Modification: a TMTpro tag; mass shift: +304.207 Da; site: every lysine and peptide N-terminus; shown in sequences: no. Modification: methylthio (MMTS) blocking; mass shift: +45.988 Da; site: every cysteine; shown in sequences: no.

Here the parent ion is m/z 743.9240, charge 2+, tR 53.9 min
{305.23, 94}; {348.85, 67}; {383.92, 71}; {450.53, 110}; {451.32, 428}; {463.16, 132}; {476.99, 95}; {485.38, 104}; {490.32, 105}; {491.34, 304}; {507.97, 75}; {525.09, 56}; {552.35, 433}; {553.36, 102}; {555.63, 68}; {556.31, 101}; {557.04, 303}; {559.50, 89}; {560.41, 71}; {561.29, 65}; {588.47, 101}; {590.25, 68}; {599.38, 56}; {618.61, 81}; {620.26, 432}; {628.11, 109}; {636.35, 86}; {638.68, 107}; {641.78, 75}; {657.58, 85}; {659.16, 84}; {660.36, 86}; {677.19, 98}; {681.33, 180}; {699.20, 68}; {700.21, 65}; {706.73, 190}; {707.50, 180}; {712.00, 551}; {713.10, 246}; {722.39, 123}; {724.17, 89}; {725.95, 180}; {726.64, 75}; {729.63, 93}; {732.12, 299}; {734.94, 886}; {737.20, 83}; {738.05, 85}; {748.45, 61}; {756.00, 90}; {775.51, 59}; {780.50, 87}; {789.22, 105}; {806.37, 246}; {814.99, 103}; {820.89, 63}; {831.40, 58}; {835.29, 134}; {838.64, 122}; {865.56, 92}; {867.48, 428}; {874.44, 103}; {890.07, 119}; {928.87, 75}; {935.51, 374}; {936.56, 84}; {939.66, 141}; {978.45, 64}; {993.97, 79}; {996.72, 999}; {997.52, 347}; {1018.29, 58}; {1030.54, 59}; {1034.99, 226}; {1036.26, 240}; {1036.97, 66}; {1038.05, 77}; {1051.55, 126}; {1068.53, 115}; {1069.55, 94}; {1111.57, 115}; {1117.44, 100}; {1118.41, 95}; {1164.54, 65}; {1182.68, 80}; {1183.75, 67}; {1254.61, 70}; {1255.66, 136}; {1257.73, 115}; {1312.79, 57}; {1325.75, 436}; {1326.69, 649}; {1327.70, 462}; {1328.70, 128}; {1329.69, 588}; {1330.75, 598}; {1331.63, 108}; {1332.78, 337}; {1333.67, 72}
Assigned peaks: {"y1 +K": 451.32, "y2 +T": 552.35, "y3 +E": 681.33, "y4 +V": 780.50, "y5 +S": 867.48, "y6 +E": 996.72, "b1 +W": 491.34, "b2 +E": 620.26, "b4 +SV": 806.37, "b5 +E": 935.51, "y6-H2O": 978.45, "a1": 463.16, "prec-H2O++": 734.94, "y2 13C": 553.36, "b5 13C": 936.56}
Best candidate: WESVETK [99%]
Mods: only the fixed ones
Formula: C55[13C]14H109N11[15N]4O20
Precursor mass error: +0.7 ppm
Explained intensity: 30%
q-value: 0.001
Observed mass: 1485.833 Da
Order not fixed by the main ion series: none

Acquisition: The biological material was derived from Homo sapiens. Sample details: strain: neuroblastoma cell line expressing inducible ALK-BirA*; material: cells; extract: streptavidin pull-down of biotinylated proteins. Proteolysis was carried out with trypsin. The mass spectrometer used was Orbitrap Fusion Lumos, with CID as the fragmentation method. Expect fragment mass errors of up to 0.5 m/z.